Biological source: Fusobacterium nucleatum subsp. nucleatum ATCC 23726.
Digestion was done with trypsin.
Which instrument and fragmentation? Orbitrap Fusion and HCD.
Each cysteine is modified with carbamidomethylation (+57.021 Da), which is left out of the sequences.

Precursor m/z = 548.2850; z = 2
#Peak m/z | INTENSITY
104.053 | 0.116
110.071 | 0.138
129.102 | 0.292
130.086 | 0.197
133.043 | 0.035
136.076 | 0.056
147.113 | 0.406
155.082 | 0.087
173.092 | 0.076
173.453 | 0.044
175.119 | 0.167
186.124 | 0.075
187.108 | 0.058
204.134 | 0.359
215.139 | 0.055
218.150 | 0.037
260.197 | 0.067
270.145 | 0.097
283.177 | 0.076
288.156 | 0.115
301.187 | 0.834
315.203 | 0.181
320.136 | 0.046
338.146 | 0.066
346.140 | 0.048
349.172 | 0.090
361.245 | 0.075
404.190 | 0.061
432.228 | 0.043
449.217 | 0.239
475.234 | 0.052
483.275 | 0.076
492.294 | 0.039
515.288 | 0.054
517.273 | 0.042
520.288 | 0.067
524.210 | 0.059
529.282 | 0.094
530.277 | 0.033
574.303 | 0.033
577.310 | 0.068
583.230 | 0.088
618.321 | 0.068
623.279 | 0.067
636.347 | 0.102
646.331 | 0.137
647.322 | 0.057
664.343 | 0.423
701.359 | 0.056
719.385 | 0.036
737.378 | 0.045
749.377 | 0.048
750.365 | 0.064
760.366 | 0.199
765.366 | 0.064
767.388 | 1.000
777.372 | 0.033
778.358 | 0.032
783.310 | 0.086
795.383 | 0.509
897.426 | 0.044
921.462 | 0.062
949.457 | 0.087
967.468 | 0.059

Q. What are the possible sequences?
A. RTYVGSMPGK, probability 99%

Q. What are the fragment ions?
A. 104.053: M immonium; 129.102: y1-H2O; 130.086: y1-NH3; 136.076: Y immonium; 147.113: y1; 155.082: int(PG); 186.124: y2-H2O; 187.108: y2-NH3; 204.134: y2; 283.177: y3-H2O; 301.187: y3; 404.190: b3-NH3; 432.228: y4; 475.234: b9^2; 492.294: a4; 520.288: b4; 577.310: b5; 636.347: a6; 646.331: b6-H2O; 647.322: b6-NH3; 664.343: b6; 767.388: a7; 777.372: b7-H2O; 778.358: b7-NH3; 795.383: b7; 921.462: a9; 949.457: b9

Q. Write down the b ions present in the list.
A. b4, b5, b6, b7 and b9.

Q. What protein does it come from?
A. Lon protease (lon, Q8RHK0), residues 389 to 398.